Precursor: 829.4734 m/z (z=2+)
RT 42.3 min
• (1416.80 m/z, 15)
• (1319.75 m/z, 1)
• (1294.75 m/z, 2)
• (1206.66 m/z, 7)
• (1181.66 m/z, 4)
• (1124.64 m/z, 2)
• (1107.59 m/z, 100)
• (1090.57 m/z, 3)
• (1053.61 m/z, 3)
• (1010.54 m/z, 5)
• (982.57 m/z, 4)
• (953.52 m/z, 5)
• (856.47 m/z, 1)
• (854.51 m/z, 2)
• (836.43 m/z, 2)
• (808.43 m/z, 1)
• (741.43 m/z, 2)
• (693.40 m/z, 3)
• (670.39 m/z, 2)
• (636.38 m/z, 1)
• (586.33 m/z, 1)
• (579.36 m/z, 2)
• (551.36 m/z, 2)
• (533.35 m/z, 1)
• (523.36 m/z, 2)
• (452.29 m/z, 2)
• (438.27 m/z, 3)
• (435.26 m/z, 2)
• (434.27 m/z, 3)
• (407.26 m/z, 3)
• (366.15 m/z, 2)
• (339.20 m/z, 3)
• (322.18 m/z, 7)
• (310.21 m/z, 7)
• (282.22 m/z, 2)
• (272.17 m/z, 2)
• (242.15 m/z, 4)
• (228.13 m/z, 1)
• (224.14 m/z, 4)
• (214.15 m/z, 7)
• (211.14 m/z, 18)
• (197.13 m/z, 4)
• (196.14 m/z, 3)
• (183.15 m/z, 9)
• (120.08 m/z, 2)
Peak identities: 272.17 y2 +PR, 579.36 y5 +PPI, 636.38 y6 +G, 693.40 y7 +G, 856.47 y8 +Y, 953.52 y9 +P, 1010.54 y10 +G, 1107.59 y11 +P, 1206.66 y12 +V, 1319.75 y13 +L, 1416.80 y14 +P, 242.15 b2 +QL, 339.20 b3 +P, 452.29 b4 +L, 551.36 b5 +V, 1090.57 y11-NH3, 224.14 b2-H2O, 322.18 b3-NH3, 434.27 b4-H2O, 435.26 b4-NH3, 533.35 b5-H2O, 214.15 a2, 523.36 a5, 183.15 internal LP-CO, 197.13 internal VP, 211.14 internal LP, 310.21 internal PLV, 407.26 internal PLVP
Best hit: QLPLVPGPYGGPPIPR
Assignment confidence: almost certain
PTMs: none
Monoisotopic mass: 1656.9352 Da
Share of listed intensity explained: 85%
Protein: GYF domain-containing protein (LOC112289848, A0A2K1LBS8)
Precursor neutral mass: 1656.932 Da
Order taken from the database: Q1-L2, P12-I14, P15-R16
Probable co-eluting peptide: FAM(ox)LGAAGAIAPEVLGR, 2+, precursor 830.45. Ions: 366.15 b3, 670.39 y6, 741.43 y7, 854.51 y8, 982.57 y10, 1053.61 y11, 1124.64 y12, 1181.66 y13, 1294.75 y14

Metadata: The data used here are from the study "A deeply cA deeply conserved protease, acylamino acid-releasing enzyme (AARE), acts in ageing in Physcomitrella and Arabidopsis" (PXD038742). Conditions of this sample: organism: Physcomitrella patens. Proteolytic enzyme: trypsin. The data come from Q Exactive.